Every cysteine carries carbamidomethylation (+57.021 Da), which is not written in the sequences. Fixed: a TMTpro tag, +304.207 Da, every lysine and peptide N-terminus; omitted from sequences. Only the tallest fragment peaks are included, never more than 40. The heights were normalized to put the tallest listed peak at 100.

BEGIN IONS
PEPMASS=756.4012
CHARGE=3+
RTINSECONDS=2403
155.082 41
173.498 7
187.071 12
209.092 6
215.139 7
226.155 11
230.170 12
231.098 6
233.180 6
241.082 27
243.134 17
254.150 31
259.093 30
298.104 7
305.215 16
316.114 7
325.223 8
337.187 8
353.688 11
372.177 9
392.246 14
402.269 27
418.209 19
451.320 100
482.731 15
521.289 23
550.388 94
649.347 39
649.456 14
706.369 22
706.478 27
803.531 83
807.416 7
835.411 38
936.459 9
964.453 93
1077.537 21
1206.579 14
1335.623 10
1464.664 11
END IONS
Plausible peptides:
1) SEQGEELEEEPGVVK | near certain, 99%
Mods: only the fixed ones
Theoretical neutral mass: 2266.1826 Da
Share of listed intensity explained: 89%
Cleavages seen: 14 of 14
Precursor neutral mass: 2266.182 Da
Order taken from the database: none
Annotated peaks: y_1 451.320; y_2 550.388; y_3 649.456; y_4 706.478; y_5 803.531; y_5 2+ 402.269; b_1 392.246; b_2 521.289; b_3 649.347; b_4 706.369; b_5 835.411; b_6 964.453; b_7 1077.537; b_8 1206.579; b_9 1335.623; b_10 1464.664; a_5 807.416; a_6 936.459; internal PG 155.082; internal GE 187.071; internal EL-CO 215.139; internal EE-CO 231.098; internal EE-H2O 241.082; internal EL 243.134; internal PGV 254.150; internal EE 259.093; internal GEE-H2O 298.104; internal GEE 316.114; internal EEL 372.177; intact tag 305.215

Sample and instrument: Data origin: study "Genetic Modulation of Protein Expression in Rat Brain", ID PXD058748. Sampled organism(s): Rattus norvegicus. Recorded for this sample: material: whole brain. Digested with trypsin. The measurements used Orbitrap Fusion as the mass spectrometer and HCD for fragmentation.